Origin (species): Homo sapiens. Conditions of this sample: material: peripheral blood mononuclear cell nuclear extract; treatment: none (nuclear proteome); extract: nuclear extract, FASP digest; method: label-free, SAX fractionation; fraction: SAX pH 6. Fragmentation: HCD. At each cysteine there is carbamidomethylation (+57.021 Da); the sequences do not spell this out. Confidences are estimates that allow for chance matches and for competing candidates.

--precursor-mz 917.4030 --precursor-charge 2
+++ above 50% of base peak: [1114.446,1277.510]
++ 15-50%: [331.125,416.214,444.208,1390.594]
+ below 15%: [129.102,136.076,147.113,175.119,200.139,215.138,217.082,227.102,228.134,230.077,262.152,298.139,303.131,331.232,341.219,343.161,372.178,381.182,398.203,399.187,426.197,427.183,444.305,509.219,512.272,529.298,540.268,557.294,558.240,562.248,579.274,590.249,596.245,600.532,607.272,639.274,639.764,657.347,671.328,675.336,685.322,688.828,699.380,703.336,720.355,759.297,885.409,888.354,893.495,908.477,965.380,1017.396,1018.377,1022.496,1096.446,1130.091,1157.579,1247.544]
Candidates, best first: {"TDNIIYPEEYSSCSR": "99%"}
Chemical formula: C77H116N20O30S; Calculated monoisotopic mass: 1832.7887 Da; Error: +1.5 ppm; Bonds covered: 11 of 14; Protein: Multimerin-1 (MMRN1, Q13201); Residues: 1033-1047; Taxon: Homo sapiens; Precursor neutral mass: 1832.791 Da
Fragment matches:
ion	m/z
y1 +R	175.119
y2 +S	262.152
y4 +SC	509.219
y5 +S	596.245
y7 +EY	888.354
y8 +E	1017.396
y9 +P	1114.446
y10 +Y	1277.510
y11 +I	1390.594
b2 +TD	217.082
b3 +N	331.125
b4 +I	444.208
b5 +I	557.294
b6 +Y	720.355
y9-H2O	1096.446
b4-H2O	426.197
b4-NH3	427.183
b5-NH3	540.268
b6-NH3	703.336
a3	303.131
a4	416.214
a5	529.298
internal NI-CO	200.139
internal PE	227.102
internal NI	228.134
internal DN	230.077
internal NII	341.219
internal DNI	343.161
Imm-Y	136.076